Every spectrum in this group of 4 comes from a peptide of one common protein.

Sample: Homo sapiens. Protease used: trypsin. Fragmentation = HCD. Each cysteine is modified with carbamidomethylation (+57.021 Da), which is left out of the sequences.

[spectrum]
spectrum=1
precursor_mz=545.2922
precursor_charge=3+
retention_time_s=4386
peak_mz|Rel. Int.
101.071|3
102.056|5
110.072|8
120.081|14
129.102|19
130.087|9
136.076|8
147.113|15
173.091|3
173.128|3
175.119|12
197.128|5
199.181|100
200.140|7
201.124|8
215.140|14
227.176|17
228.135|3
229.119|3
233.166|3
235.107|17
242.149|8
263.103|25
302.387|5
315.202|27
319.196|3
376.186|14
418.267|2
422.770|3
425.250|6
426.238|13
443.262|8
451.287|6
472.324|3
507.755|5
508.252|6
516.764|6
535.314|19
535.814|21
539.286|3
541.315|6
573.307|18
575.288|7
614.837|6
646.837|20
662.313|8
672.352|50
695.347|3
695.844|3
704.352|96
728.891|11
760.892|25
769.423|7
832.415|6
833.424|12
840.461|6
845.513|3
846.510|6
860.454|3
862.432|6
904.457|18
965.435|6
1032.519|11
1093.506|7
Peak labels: Imm-Q at 101.071 | Imm-F at 120.081 | y1-H2O at 129.102 | y1-NH3 at 130.087 | y1 at 147.113 | a2 at 199.181 | y2-H2O at 200.140 | y2-NH3 at 201.124 | b2 at 227.176 | int(ID) at 229.119 | int(DF-CO) at 235.107 | int(LQ) at 242.149 | int(DF) at 263.103 | y3 at 315.202 | int(IDF) at 376.186 | y4-H2O at 425.250 | y4-NH3 at 426.238 | y4 at 443.262 | y9-H2O²⁺ at 507.755 | y9-NH3²⁺ at 508.252 | y9²⁺ at 516.764 | precursor-H2O³⁺ at 539.286 | y10²⁺ at 573.307 | y11-CH4SO²⁺ at 614.837 | y11²⁺ at 646.837 | y12-CH4SO²⁺ at 672.352 | y12-H2O²⁺ at 695.347 | y12-NH3²⁺ at 695.844 | y12²⁺ at 704.352 | y13-CH4SO²⁺ at 728.891 | y13²⁺ at 760.892 | y7-CH4SO at 769.423 | y7 at 833.424 | y8-CH4SO at 840.461 | y8 at 904.457 | y9 at 1032.519
Call: LIDFLQAKM[+15.9949]DQPAK [near certain, 99%]

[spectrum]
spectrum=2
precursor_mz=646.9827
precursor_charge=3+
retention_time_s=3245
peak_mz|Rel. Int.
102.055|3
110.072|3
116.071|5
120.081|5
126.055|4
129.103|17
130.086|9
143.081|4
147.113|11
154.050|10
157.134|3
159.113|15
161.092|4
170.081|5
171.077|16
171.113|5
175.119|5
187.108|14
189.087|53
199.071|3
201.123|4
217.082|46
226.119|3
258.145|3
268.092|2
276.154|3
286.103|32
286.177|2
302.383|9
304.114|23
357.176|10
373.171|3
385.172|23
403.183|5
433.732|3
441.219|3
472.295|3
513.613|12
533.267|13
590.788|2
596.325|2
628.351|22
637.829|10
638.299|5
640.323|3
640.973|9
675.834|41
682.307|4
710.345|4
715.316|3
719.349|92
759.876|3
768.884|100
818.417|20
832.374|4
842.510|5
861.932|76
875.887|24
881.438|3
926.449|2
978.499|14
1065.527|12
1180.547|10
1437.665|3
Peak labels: Imm-E at 102.055 | y1-H2O at 129.103 | y1-NH3 at 130.086 | y1 at 147.113 | int(SV-CO) at 159.113 | int(GL) at 171.113 | int(SV) at 187.108 | a2 at 189.087 | b2-H2O at 199.071 | b2 at 217.082 | y2-H2O at 258.145 | y2 at 276.154 | b3-H2O at 286.103 | int(SVV) at 286.177 | b3 at 304.114 | int(SGLD) at 373.171 | b4-H2O at 385.172 | b4 at 403.183 | y8²⁺ at 441.219 | y10²⁺ at 533.267 | y11²⁺ at 590.788 | precursor-H2O³⁺ at 640.973 | y13²⁺ at 675.834 | y6 at 682.307 | y14-H2O²⁺ at 710.345 | y14²⁺ at 719.349 | y15-H2O²⁺ at 759.876 | y15²⁺ at 768.884 | y16²⁺ at 818.417 | y17²⁺ at 861.932 | y8 at 881.438 | y18²⁺ at 926.449 | y9 at 978.499 | y10 at 1065.527 | y11 at 1180.547
Call: SESVVSGLDSPAKTSSMEK [near certain, 99%]

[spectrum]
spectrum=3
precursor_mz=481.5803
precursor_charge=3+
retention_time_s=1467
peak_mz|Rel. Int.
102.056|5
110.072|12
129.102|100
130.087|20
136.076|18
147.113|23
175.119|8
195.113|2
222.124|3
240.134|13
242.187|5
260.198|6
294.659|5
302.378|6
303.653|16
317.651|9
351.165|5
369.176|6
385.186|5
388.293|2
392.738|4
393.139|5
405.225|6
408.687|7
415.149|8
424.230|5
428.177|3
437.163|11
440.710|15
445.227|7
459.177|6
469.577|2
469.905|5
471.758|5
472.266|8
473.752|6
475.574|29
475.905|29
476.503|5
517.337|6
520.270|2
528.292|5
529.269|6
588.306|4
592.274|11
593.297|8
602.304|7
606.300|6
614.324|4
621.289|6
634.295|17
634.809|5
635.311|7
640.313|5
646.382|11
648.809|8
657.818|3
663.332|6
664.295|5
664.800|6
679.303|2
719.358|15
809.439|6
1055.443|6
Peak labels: Imm-E at 102.056 | Imm-H at 110.072 | y1-H2O at 129.102 | y1-NH3 at 130.087 | Imm-Y at 136.076 | y1 at 147.113 | b2-H2O at 222.124 | b2 at 240.134 | y2-H2O at 242.187 | y2 at 260.198 | b5²⁺ at 317.651 | b3-H2O at 351.165 | b3 at 369.176 | y3 at 388.293 | y6²⁺ at 405.225 | y7²⁺ at 473.752 | precursor-H2O³⁺ at 475.574 | precursor-NH3³⁺ at 475.905 | y4 at 517.337 | y8-NH3²⁺ at 529.269 | b9²⁺ at 592.274 | y9-H2O²⁺ at 593.297 | y9²⁺ at 602.304 | a5 at 606.300 | b5 at 634.295 | y5 at 646.382 | b10²⁺ at 648.809 | y6 at 809.439 | b8 at 1055.443
Call: [-17.0265]-QKEQHYEEKIK [near certain, 99%]

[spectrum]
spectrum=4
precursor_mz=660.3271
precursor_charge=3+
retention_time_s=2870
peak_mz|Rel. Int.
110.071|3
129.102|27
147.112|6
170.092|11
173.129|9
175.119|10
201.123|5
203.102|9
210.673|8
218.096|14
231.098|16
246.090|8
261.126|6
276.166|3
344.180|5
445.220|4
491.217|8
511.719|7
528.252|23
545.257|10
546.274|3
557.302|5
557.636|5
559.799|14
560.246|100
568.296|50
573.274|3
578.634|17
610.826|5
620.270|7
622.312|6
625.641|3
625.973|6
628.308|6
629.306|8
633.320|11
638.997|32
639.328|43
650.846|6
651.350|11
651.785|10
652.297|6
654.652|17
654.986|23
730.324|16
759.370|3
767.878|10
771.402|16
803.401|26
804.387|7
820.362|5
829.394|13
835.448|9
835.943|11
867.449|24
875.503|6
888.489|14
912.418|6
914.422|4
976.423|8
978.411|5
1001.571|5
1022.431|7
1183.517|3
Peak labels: y1-H2O at 129.102 | y1 at 147.112 | a2 at 218.096 | b2 at 246.090 | b4 at 445.220 | y14³⁺ at 578.634 | y15³⁺ at 622.312 | precursor-CH4SO³⁺ at 638.997 | y10²⁺ at 639.328 | precursor-NH3³⁺ at 654.652 | precursor-NH3³⁺+i at 654.986 | y12-NH3²⁺ at 759.370 | y12²⁺ at 767.878 | y13-CH4SO²⁺ at 771.402 | y13²⁺ at 803.401 | y14-CH4SO²⁺ at 835.448 | y14-CH4SO²⁺+i at 835.943 | y14²⁺ at 867.449 | y7 at 888.489 | y8 at 1001.571
Call: NMKAQEEM[+15.9949]ISELRQQK [near certain, 99%]

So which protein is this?
Citron Rho-interacting kinase (CIT, O14578).